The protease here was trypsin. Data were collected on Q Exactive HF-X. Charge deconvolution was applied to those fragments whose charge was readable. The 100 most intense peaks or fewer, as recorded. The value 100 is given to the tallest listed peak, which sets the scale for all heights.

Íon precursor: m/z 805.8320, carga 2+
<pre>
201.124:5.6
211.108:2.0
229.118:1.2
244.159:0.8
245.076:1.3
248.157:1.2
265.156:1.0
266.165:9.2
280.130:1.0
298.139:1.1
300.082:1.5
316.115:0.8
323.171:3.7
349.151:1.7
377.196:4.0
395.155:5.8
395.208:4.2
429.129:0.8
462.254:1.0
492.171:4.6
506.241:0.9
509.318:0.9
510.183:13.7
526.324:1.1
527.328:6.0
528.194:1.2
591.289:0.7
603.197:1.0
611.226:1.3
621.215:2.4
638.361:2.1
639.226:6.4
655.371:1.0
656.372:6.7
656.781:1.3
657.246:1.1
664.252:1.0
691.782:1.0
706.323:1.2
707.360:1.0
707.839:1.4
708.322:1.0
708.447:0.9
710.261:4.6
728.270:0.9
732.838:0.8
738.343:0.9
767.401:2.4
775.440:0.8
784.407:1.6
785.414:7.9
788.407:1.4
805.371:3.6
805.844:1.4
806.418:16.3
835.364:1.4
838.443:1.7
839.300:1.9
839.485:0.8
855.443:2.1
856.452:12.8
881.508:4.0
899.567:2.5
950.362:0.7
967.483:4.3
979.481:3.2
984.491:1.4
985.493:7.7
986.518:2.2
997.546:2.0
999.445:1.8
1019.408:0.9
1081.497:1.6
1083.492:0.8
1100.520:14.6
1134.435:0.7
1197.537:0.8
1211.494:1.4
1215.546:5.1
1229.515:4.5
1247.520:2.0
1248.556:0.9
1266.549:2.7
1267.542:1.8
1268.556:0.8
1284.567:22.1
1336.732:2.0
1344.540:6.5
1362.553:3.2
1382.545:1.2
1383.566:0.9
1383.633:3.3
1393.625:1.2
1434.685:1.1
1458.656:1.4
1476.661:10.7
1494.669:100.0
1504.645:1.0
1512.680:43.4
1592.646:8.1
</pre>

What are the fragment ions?
266.165 y2
395.208 y3
527.328 y4
656.372 y5
785.414 y6
856.452 y7
985.493 y8
1100.520 y9
1215.546 y10
1382.545 y11
691.782 y11^2
229.118 b2
248.157 y2-18
377.196 y3-18
509.318 y4-18
638.361 y5-18
767.401 y6-18
838.443 y7-18
967.483 y8-18
1083.492 y9-17
1197.537 y10-18
1284.567 y11-98
1383.633 y12-98
211.108 b2-18
298.139 b3-98
528.194 b5-98
728.270 b7-98
1247.520 b11-98
664.252 b11-18^2
1362.553 b12-98
201.124 a2
316.115 int DEA
506.241 int EK[Label:2H(4)]ED

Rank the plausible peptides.
EVS[Phospho]DDEAEEK[Label:2H(4)]EDK[Label:2H(4)]
Posterior probability: 0.99

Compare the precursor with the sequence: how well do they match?
The m/z should be 805.8315 in theory, so the error is +0.7 ppm.

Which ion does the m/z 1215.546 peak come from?
Identity of m/z 1215.546: y10 - the last 10 residues (DDEAEEKEDK), charge 1+.

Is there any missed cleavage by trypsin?
No missed cleavages.